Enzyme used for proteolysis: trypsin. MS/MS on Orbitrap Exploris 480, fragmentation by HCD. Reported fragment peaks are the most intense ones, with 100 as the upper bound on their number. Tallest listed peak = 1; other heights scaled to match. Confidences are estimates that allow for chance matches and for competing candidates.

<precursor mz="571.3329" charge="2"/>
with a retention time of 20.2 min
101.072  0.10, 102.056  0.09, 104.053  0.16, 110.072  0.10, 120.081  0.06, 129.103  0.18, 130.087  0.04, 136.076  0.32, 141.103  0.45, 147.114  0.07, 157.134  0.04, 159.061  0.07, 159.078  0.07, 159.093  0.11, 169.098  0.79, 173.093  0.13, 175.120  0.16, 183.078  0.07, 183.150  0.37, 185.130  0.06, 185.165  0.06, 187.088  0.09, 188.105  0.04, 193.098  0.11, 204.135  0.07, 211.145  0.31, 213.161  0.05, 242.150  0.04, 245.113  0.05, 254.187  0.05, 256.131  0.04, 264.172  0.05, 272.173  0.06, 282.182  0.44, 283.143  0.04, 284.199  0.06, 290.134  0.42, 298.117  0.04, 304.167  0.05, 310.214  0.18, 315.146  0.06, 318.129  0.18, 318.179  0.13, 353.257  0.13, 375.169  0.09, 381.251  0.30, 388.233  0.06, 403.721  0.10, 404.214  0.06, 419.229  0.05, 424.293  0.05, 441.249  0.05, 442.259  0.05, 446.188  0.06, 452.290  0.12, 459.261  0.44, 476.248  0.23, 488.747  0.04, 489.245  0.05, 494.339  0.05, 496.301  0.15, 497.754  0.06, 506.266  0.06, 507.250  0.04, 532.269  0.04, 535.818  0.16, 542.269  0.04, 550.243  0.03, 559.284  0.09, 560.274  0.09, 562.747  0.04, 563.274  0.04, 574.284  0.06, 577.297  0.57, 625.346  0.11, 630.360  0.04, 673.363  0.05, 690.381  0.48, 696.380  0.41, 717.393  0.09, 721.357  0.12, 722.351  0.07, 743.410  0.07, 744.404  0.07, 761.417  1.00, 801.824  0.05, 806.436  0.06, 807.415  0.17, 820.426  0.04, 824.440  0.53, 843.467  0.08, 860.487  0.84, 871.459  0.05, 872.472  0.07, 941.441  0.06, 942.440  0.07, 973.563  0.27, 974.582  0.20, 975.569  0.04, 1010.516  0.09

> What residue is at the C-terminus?
That is lysine (K).

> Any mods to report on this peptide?
Modifications to report: none.

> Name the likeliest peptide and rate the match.
APIVAITGTNGK [very high]

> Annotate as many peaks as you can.
761.417 y8
860.487 y9
169.098 b2
577.297 y6
690.381 y7
141.103 a2
282.182 b3
183.150 internal-PI-CO
211.145 internal-PI
381.251 b4
973.563 y10
476.248 y5
129.103 y1-H2O
310.214 internal-PIV
535.818 y11++
318.179 y3
353.257 a4
452.290 b5
560.274 y6-NH3
559.284 y6-H2O
843.467 y9-NH3
147.114 y1
204.135 y2
743.410 y8-H2O
159.078 internal-TG
185.165 internal-IV-CO
185.130 internal-AI
284.199 internal-IVA
419.229 y4
254.187 a3
213.161 internal-IV
264.172 b3-H2O
424.293 a5
494.339 internal-PIVAI
157.134 internal-AI-CO
130.087 y1-NH3
Looks chimeric with: MWQAEAHIR (2+), giving y1 175.120, b2 318.129, b3 446.188, y4 496.301, y5 625.346, y6 696.380, y7 824.440, y8 1010.516